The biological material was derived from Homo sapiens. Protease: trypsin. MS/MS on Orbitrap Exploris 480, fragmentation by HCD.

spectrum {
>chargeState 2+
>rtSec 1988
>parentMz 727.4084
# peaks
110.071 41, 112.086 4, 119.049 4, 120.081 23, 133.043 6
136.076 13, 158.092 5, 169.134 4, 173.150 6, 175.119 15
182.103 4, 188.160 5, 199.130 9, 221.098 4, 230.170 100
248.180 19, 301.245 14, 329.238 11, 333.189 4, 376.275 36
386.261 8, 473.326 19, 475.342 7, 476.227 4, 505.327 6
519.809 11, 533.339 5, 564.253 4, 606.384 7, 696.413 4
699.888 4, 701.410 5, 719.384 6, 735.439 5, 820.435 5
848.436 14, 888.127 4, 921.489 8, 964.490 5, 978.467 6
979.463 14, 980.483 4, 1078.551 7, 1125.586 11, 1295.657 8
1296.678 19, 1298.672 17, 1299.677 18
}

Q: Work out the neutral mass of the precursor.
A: The m/z less the proton mass (1.00728), all multiplied by 2, is 1452.802 Da.

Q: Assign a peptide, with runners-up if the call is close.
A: (tmt)-VGFGEEMVK(tmt), 0.99

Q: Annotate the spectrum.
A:
- F immonium, 120.081
- whole tag, 230.170
- a1, 301.245
- b1, 329.238
- y1, 376.275
- b2, 386.261
- y2, 475.342
- a3, 505.327
- y3, 606.384
- b5, 719.384
- y4, 735.439
- a6, 820.435
- b6, 848.436
- y6, 921.489
- b7, 979.463
- b8, 1078.551
- y8, 1125.586

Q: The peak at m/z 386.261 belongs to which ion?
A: The ion at m/z 386.261 is b2, corresponding to the first 2 residues (VG), charge 1+.

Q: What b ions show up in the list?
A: b1, b2, b5, b6, b7 and b8.

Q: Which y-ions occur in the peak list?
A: y1, y2, y3, y4, y6 and y8.